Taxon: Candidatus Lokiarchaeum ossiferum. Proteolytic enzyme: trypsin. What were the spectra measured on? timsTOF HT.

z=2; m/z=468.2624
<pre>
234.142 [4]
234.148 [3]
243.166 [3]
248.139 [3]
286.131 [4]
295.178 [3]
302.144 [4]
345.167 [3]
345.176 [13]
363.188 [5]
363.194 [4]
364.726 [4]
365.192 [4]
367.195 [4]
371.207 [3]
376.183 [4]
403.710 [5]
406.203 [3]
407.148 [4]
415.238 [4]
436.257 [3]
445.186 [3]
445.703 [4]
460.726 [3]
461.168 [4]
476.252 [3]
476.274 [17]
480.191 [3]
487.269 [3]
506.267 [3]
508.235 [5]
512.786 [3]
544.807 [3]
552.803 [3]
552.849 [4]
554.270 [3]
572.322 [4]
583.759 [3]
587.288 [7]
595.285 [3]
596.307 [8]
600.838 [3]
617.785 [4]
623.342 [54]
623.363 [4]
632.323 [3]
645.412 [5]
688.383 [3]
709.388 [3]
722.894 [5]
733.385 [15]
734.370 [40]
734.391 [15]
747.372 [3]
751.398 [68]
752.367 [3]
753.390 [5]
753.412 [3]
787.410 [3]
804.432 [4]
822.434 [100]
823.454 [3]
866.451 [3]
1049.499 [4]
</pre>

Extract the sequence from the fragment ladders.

For precursor m/z 468.2624 and charge 2+: neutral mass 934.510 Da.

y ions: C-terminus first, starting mass water plus a proton (19.018):
y2 234.148: +215.130 = tentatively K + S, order unknown
y3 363.188: +129.040 = E
y4 476.274: +113.086 = L/I
y5 623.342: +147.068 = F
y6 751.398: +128.056 = Q
y7 822.434: +71.036 = A
The last y ion falls 113.08 short of MH+, which corresponds to L/I

These steps get as far as LAQFLE<215.130>, leaving the gaps open. Each L may be isoleucine.

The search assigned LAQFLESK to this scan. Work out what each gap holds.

SK weighs 215.127, for the gap of 215.130.
Total: 934.512 Da calculated, 934.510 Da from the precursor.

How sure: 0.99
Explained peaks: {"234.148": "y2", "295.178": "b3-H2O", "345.176": "y3-H2O", "363.188": "y3", "367.195": "y6-H2O^2", "476.274": "y4", "623.342": "y5", "733.385": "y6-H2O", "734.370": "y6-NH3", "751.398": "y6", "804.432": "y7-H2O", "822.434": "y7"}